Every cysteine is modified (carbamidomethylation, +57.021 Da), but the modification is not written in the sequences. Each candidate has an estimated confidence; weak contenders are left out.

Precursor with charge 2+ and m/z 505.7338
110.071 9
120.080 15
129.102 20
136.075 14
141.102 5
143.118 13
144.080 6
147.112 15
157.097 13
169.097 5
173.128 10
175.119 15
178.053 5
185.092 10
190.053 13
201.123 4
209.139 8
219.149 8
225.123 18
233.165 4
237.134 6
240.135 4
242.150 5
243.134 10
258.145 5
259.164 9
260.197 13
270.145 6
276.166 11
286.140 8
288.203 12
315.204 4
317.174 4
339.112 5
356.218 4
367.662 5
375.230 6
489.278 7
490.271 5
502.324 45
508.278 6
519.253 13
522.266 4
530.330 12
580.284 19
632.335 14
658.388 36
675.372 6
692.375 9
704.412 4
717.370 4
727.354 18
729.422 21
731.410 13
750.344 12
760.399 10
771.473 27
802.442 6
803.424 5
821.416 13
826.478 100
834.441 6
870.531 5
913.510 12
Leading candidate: (ac)-M(ox)EGINNFK [90%]
Modified residues: acetylation on the N-terminus and oxidation on M1
Formula: C43H67N11O15S
Monoisotopic mass: 1009.4539 Da
Error: -0.8 ppm
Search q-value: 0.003
Protein: Lymphokine-activated killer T-cell-originated protein kinase (Pbk, Q9JJ78)
Location: 1-8
Organism: Mus musculus
Stretches of unproven order: G3-I4, N5-F7
Explained peaks: 129.10 = y1-H2O, 147.11 = y1, 120.08 = immonium F, 190.05 = b1, 821.42 = y7, 692.38 = y6, 522.27 = y4

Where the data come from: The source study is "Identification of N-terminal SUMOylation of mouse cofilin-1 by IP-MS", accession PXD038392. The sample comes from Mus musculus. Sample conditions: strain: Neuro-2a; material: cells; time: 24 h post transfection; medium: DMEM high glucose with 10% FBS; extract: anti-cofilin-1 immunoprecipitate, trypsin digest. Enzyme used for proteolysis: trypsin. Measurements were performed with Q Exactive HF as the instrument.